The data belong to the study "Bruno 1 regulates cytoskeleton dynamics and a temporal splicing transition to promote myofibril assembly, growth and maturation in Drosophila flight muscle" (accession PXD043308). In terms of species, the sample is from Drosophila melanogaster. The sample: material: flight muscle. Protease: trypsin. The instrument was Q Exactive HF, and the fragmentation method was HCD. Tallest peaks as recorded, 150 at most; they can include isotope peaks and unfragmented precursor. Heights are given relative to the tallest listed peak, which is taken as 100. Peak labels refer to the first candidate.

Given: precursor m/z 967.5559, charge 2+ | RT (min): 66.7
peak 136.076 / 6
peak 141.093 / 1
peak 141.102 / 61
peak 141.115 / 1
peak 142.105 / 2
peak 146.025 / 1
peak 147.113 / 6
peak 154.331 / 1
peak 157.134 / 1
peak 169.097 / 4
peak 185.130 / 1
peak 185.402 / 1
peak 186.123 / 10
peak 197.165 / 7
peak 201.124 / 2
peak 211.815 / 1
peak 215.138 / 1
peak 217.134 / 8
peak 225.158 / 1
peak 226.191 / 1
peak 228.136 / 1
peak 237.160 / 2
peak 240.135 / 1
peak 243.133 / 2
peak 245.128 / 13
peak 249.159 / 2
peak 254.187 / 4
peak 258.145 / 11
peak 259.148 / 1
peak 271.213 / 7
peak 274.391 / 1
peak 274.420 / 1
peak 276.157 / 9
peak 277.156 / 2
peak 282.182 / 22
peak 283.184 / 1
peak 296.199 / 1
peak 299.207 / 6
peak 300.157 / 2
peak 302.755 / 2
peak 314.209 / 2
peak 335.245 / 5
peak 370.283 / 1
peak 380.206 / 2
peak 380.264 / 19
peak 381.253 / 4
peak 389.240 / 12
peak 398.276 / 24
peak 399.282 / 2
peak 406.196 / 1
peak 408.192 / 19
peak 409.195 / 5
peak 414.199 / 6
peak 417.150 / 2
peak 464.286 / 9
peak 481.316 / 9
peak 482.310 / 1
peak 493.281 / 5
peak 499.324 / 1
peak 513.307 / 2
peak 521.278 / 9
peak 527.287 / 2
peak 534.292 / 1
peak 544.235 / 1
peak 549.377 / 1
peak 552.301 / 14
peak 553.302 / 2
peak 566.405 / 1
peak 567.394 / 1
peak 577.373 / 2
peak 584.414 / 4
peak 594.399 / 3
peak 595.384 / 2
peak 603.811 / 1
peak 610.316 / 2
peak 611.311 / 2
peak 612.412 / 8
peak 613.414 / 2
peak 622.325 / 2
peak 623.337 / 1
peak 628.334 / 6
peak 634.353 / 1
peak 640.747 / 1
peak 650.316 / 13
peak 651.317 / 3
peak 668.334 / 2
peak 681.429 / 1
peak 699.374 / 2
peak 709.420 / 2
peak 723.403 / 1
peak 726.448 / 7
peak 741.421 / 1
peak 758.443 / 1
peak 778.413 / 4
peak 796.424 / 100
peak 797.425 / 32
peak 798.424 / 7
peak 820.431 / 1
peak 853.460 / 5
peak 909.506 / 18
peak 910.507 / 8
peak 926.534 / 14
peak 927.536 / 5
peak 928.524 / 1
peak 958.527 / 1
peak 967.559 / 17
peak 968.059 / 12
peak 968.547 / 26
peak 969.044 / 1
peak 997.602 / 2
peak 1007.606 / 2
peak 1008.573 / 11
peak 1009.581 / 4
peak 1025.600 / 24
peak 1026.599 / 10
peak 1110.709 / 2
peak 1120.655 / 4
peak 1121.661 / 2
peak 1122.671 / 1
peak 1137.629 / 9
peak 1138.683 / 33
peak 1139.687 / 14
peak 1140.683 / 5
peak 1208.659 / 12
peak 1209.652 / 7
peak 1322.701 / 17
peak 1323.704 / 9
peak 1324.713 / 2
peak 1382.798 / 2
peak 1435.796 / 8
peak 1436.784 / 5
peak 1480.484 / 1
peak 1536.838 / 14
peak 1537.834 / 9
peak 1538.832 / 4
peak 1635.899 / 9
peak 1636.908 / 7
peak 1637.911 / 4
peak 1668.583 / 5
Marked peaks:
- y1 +K, 147.113
- y2 +E, 276.157
- y3 +L, 389.240
- y4 +Y, 552.301
- y5 +F, 699.374
- y6 +P, 796.424
- y7 +I, 909.506
- y8 +V, 1008.573
- y9 +E, 1137.629
- y10 +A, 1208.659
- y11 +N, 1322.701
- y12 +L, 1435.796
- y13 +T, 1536.838
- y14 +V, 1635.899
- b2 +K[Carbamidomethyl]L, 299.207
- b3 +V, 398.276
- b4 +T, 499.324
- b5 +L, 612.412
- b6 +N, 726.448
- b8 +AE, 926.534
- b9 +V, 1025.600
- b9++, 513.307
- b10 +I, 1138.683
- b12 +PF, 1382.798
- y2-H2O, 258.145
- y4-H2O, 534.292
- y6-H2O, 778.413
- b2-NH3, 282.182
- b3-H2O, 380.264
- b3-NH3, 381.253
- b4-H2O, 481.316
- b5-H2O, 594.399
- b5-NH3, 595.384
- b6-NH3, 709.420
- b9-H2O, 1007.606
- b10-H2O, 1120.655
- a2, 271.213
- a3, 370.283
- a5, 584.414
- a9, 997.602
- prec++, 967.559
- int. VT, 201.124
- int. TL, 215.138
- int. PF-CO, 217.134
- int. LN, 228.136
- int. LE, 243.133
- int. PF, 245.128
- int. YL-CO, 249.159
- int. YL, 277.156
- int. LVT-H2O, 296.199
- int. AEV, 300.157
- int. LVT, 314.209
- int. YLE, 406.196
- int. PFY, 408.192
- int. NAEV, 414.199
- int. IPFY, 521.278
- int. PFYLE, 650.316
- immonium Y, 136.076
- y2-H2O isotope, 259.148
- b2-NH3 isotope, 283.184
- b3 isotope, 399.282
- int. PFY isotope, 409.195
- y4 isotope, 553.302
- b5 isotope, 613.414
- int. PFYLE isotope, 651.317
- y6 isotope, 797.425
- y6 2nd isotope, 798.424
- y7 isotope, 910.507
- b8 isotope, 927.536
- prec++ isotope, 968.059
- y8 isotope, 1009.581
- b9 isotope, 1026.599
- b10-H2O isotope, 1121.661
- b10-H2O 2nd isotope, 1122.671
- b10 isotope, 1139.687
- b10 2nd isotope, 1140.683
- y10 isotope, 1209.652
- y11 isotope, 1323.704
- y11 2nd isotope, 1324.713
- y13 isotope, 1537.834
- y13 2nd isotope, 1538.832
- y14 isotope, 1636.908
- y14 2nd isotope, 1637.911
Putative peptide: K[Carbamidomethyl]LVTLNAEVIPFYLEK (60%) / [Carbamidomethyl]-KLVTLNAEVIPFYLEK (30%)
These differ only in where the modification sits.
Protein match: Glutathione S-transferase S1 (GstS1, P41043)
Measured neutral mass: 1933.097 Da